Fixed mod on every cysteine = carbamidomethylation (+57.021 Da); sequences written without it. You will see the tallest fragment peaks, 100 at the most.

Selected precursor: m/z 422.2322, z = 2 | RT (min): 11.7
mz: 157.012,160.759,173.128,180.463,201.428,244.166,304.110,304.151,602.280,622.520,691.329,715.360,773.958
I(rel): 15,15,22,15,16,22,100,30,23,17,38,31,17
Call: KLEDNPK
Match confidence: 98%
Runners-up: nothing close
Mods: none
Cleavages seen: 3 of 6
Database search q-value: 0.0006
Protein match: Elongation factor 1-alpha 2 (EEF1A2, Q32PH8)
Location: 386-392
Fragment annotation: 244.166 (y2), 602.280 (y5), 715.360 (y6)

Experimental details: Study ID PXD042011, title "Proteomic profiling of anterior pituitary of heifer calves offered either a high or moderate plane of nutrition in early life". The sample originates from Bos taurus. Conditions of this sample: material: anterior pituitary; treatment: high plane of nutrition; time: 21 weeks of age. Proteins were proteolysed with trypsin. Tandem mass spectra were obtained on Q Exactive HF by means of HCD fragmentation.